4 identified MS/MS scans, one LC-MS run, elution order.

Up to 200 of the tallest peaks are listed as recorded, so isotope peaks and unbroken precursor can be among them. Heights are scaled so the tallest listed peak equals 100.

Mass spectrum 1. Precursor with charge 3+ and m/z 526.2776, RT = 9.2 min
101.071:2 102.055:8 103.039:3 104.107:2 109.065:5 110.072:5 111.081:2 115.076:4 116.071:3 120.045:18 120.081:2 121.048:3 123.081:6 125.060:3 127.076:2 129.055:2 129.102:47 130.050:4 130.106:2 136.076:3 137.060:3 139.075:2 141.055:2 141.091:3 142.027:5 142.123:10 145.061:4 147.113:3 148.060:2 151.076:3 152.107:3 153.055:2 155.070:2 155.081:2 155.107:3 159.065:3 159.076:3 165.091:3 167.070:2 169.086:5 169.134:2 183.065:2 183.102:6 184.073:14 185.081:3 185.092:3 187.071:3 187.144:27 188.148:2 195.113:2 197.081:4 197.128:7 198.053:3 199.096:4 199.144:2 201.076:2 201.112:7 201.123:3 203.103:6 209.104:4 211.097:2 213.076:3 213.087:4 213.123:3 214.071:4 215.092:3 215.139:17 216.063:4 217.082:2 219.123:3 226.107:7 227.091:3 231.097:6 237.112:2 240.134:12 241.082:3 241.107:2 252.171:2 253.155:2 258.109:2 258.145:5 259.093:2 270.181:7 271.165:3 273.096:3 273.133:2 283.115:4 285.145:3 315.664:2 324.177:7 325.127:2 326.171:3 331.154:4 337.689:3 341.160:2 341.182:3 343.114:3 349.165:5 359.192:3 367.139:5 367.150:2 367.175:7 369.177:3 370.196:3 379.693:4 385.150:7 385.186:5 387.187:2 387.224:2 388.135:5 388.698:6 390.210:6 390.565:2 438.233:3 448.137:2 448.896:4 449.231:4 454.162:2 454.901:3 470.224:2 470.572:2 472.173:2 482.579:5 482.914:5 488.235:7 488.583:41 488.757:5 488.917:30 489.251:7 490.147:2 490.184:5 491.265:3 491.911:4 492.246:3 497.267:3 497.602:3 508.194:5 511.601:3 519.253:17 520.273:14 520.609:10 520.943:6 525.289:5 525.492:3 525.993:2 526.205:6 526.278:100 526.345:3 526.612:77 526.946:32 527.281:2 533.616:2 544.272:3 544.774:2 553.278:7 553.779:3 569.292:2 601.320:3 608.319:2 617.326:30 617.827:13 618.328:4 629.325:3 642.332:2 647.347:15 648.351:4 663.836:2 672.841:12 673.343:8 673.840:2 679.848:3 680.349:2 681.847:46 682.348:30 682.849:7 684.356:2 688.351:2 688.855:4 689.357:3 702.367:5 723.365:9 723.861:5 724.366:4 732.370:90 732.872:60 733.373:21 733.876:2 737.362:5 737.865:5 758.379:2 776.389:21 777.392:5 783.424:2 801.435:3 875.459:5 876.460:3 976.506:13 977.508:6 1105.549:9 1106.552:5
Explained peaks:
390.210 y3+ +RQS
519.253 y4+ +E
647.347 y5+ +K
324.177 y5++
776.389 y6+ +E
388.698 y6++
875.459 y7+ +V
438.233 y7++
976.506 y8+ +T
488.757 y8++
1105.549 y9+ +E
553.278 y9++
617.326 y10++ +K
681.847 y11++ +E
454.901 y11+++
732.370 y12++ +T
488.583 y12+++
215.139 b2+ +IT
601.320 b5+ +EKE
702.367 b6+ +T
801.435 b7+ +V
217.082 y2-NH3+
315.664 y5-NH3++
758.379 y6-H2O+
379.693 y6-H2O++
544.272 y9-H2O++
608.319 y10-H2O++
672.841 y11-H2O++
723.365 y12-H2O++
197.128 b2-H2O+
326.171 b3-H2O+
684.356 b6-H2O+
783.424 b7-H2O+
187.144 a2+
520.273 parent-H2O+++
526.278 parent+++
201.123 internal TV
203.103 internal TE-CO
213.087 internal TE-H2O
231.097 internal TE
240.134 internal EK-H2O
258.145 internal EK
341.182 internal TEK-H2O
359.192 internal TEK
369.177 internal EKE-H2O
387.187 internal EKE
488.235 internal TEKE
101.071 immonium Q
102.055 immonium E
188.148 a2+ 13C
488.917 y12+++ 13C
489.251 y12+++ 13C2
520.609 parent-H2O+++ 13C
520.943 parent-H2O+++ 13C2
526.612 parent+++ 13C
526.946 parent+++ 13C2
527.281 parent+++ 13C3
544.774 y9-H2O++ 13C
553.779 y9++ 13C
617.827 y10++ 13C
618.328 y10++ 13C2
648.351 y5+ 13C
673.343 y11-H2O++ 13C
673.840 y11-H2O++ 13C2
682.348 y11++ 13C
682.849 y11++ 13C2
723.861 y12-H2O++ 13C
724.366 y12-H2O++ 13C2
732.872 y12++ 13C
733.373 y12++ 13C2
733.876 y12++ 13C3
777.392 y6+ 13C
876.460 y7+ 13C
977.508 y8+ 13C
1106.552 y9+ 13C
Proposed peptide: ITEKETVEKERQS
Assignment confidence: very high
Modifications: none; Molecular formula: C65H113N19O26; Matched intensity: 67%; Source protein: Secretogranin-3 (Scg3, P47867); Location: 84-96

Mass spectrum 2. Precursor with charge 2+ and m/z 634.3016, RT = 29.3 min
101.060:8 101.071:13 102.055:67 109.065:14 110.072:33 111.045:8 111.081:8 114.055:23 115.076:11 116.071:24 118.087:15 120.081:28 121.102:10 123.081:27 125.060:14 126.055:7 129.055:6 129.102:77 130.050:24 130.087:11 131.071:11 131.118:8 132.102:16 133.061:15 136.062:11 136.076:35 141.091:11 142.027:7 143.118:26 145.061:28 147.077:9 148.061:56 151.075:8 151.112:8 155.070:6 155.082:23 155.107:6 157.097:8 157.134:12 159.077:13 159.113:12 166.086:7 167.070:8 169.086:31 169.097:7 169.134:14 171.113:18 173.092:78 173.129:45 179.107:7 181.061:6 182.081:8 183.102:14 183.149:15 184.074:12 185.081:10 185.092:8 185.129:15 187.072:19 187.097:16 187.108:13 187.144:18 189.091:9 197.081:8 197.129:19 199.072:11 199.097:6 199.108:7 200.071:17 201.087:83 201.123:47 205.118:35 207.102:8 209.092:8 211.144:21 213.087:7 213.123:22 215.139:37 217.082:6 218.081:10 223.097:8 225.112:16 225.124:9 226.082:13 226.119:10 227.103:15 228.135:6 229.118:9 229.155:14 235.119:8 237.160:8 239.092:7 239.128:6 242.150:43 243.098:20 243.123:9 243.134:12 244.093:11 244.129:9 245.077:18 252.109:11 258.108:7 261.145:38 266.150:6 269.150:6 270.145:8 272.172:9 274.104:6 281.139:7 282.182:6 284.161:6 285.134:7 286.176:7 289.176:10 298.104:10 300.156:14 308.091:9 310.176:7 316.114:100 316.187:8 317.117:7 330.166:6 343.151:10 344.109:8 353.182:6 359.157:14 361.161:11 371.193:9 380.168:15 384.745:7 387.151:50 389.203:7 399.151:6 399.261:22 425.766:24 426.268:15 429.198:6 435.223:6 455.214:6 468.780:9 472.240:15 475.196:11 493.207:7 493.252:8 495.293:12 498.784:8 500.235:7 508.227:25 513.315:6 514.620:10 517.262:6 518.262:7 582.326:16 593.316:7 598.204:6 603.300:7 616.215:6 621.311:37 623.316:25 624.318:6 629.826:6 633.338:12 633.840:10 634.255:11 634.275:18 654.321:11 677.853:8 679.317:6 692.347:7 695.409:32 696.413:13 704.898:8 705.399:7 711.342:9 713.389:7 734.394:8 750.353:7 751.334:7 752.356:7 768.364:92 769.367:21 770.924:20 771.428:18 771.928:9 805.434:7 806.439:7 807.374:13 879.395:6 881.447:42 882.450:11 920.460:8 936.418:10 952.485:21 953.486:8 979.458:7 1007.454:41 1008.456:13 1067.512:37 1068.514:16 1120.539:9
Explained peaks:
148.061 y1+ +E
261.145 y2+ +L
389.203 y4+ +GA
517.262 y5+ +Q
654.321 y6+ +H
711.342 y7+ +G
768.364 y8+ +G
881.447 y9+ +L
952.485 y10+ +A
1067.512 y11+ +D
201.087 b2+ +AE
316.114 b3+ +D
387.151 b4+ +A
500.235 b5+ +L
751.334 b8+ +GGH
879.395 b9+ +Q
936.418 b10+ +G
1007.454 b11+ +A
1120.539 b12+ +L
130.050 y1-H2O+
243.134 y2-H2O+
371.193 y4-H2O+
750.353 y8-H2O+
298.104 b3-H2O+
173.092 a2+
359.157 a4+
472.240 a5+
979.458 a11+
228.135 internal LGG
242.150 internal ALG
252.109 internal GGH
300.156 internal DAL
380.168 internal GGHQ
429.198 internal EDAL
101.071 immonium Q
102.055 immonium E
110.072 immonium H
317.117 b3+ 13C
769.367 y8+ 13C
882.450 y9+ 13C
953.486 y10+ 13C
1008.456 b11+ 13C
1068.514 y11+ 13C
Proposed peptide: AEDALGGHQGALE
Assignment confidence: very high
Modifications: none; Molecular formula: C52H82N16O21; Matched intensity: 35%; Source protein: Corticoliberin (Crh, Q8CIT0); Location: 128-140

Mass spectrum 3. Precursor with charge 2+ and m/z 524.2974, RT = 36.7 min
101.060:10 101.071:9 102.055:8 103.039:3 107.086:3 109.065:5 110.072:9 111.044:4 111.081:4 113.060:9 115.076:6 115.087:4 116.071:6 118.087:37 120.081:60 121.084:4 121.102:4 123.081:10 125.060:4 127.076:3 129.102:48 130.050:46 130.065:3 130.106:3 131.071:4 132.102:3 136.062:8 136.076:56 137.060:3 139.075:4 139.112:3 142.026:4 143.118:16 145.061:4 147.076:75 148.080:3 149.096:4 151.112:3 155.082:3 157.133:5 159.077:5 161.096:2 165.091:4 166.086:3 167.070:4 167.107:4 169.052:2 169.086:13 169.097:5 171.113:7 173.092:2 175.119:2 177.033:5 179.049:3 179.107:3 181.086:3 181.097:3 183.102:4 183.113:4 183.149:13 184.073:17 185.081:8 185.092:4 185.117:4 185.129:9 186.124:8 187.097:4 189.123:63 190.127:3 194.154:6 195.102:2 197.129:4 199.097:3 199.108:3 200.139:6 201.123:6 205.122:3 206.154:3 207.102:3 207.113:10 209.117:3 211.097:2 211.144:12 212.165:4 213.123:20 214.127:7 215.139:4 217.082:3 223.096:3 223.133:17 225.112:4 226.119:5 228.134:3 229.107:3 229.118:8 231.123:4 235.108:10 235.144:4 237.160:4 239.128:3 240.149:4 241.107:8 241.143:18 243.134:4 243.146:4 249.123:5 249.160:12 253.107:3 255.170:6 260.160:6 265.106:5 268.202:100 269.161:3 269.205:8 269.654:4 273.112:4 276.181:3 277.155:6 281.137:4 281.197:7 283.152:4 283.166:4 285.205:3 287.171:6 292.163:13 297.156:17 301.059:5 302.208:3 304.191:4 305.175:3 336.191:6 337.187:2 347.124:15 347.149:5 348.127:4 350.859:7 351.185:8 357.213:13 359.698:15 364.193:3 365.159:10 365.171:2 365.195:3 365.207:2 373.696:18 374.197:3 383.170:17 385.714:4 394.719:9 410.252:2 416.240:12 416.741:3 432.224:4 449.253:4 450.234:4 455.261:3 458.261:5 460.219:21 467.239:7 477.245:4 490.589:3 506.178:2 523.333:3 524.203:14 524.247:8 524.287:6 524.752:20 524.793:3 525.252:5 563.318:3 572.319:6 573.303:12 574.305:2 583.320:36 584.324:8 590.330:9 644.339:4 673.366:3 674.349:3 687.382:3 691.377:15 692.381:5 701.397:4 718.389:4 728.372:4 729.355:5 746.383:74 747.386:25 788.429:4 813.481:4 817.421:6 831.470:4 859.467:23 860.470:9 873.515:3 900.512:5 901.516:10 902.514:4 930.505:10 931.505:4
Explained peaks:
132.102 y1+ +L
189.123 y2+ +G
260.160 y3+ +A
357.213 y4+ +P
458.261 y5+ +T
211.144 b2+ +LP
590.330 b7+
691.377 b8+ +T
788.429 b9+ +P
859.467 b10+ +A
171.113 y2-H2O+
572.319 b7-H2O+
673.366 b8-H2O+
183.149 a2+
831.470 a10+
190.127 y2+ 13C
692.381 b8+ 13C
860.470 b10+ 13C
Proposed peptide: LPGPAPGTPAGL
Assignment confidence: high
Modifications: none; Molecular formula: C48H78N12O14; Matched intensity: 12%; Source protein: TATA-box binding protein associated factor 4 (Taf4, E9QAP7); Location: 348-359
Apparently also in the isolation window: TGKPAQYIAV, charge 2, m/z 524.30; its peaks: y1+ 118.087, b2+ 159.077, b3+ 287.171, y3+ 302.208, b5+ 455.261, b6+ 583.320, b7+ 746.383, b9+ 930.505

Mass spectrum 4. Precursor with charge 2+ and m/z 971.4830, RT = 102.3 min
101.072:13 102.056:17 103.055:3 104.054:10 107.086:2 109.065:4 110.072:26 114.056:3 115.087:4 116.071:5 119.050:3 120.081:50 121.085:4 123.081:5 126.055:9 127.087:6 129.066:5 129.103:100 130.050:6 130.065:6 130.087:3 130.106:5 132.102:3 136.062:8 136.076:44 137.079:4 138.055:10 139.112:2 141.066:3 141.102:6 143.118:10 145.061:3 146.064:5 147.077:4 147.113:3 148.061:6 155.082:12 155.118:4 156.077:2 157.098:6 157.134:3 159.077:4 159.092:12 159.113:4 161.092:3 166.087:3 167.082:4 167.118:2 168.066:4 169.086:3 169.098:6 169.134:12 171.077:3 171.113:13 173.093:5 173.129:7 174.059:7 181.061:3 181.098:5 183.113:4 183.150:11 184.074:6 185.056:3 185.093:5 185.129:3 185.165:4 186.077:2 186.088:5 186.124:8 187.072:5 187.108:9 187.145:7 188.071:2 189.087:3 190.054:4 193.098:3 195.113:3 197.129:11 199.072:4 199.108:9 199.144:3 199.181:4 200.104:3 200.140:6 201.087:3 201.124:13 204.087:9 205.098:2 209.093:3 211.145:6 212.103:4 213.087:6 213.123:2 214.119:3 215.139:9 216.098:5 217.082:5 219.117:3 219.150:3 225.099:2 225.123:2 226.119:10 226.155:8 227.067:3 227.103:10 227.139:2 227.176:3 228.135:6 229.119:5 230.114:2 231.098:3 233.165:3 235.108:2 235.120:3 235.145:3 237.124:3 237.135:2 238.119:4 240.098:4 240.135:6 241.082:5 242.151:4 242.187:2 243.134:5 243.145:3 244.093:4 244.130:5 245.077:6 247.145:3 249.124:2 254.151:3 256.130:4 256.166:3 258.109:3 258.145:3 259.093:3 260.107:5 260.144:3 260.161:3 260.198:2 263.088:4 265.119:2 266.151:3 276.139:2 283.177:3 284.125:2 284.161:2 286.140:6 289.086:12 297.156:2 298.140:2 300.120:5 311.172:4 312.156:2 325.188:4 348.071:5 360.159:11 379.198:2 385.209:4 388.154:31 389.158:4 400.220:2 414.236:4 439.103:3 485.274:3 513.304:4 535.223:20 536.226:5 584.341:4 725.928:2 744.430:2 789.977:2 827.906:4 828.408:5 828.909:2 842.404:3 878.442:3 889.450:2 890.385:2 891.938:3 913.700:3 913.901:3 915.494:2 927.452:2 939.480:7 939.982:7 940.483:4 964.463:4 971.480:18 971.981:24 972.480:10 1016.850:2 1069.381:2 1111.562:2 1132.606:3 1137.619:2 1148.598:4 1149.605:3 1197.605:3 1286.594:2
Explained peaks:
161.092 y2+ +AA
260.161 y3+ +V
744.430 y8+
1148.598 y12+
174.059 b1+ +[+42.0106]-M
289.086 b2+ +D
388.154 b3+ +V
535.223 b4+ +F
964.463 b8+
242.151 y3-H2O+
146.064 a1+
360.159 a3+
939.480 parent-CH4SO++
971.480 parent++
102.056 immonium E
104.054 immonium M
120.081 immonium F
121.085 immonium F 13C
389.158 b3+ 13C
536.226 b4+ 13C
939.982 parent-CH4SO++ 13C
940.483 parent-CH4SO++ 13C2
971.981 parent++ 13C
972.480 parent++ 13C2
1149.605 y12+ 13C
Proposed peptide: [+42.0106]-MDVFMKGLSM[+15.9949]AKEGVVAA
Assignment confidence: high
Modifications: acetylation on the N-terminus and oxidation on M10; Molecular formula: C84H140N20O26S3; Matched intensity: 23%; Source protein: Beta-synuclein (Sncb, Q91ZZ3); Location: 1-18

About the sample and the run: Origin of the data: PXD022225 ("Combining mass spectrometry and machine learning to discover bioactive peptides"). Sample from Mus musculus. Peptidome map of seven metabolically active mouse tissues (liver, muscle, ileum, brain, pancreas, epididymal and subcutaneous fat) from four diabetes-research mouse groups: leptin receptor-deficient db/db versus db/+ on C57BL/KS, and C57BL/6J on low-fat versus high-fat diet, with 12 animals per group. The data were used to train a machine learning model that ranks candidate bioactive peptides, some of which were then tested for function. Heat-stabilized tissue extracted with 0.5% acetic acid or 6 M urea, 10 kDa MWCO filtration, C8 StageTips, no reduction/alkylation; nano-LC C18 160 min gradient on Q Exactive/QE HF, top6 HCD DDA. Recorded for this sample: material: brain; strain: C57BL/KS; genotype: Lepr db/+; health: lean control; time: age 15 weeks. Prep note: protease digestion skipped. Precursor fragmentation: HCD.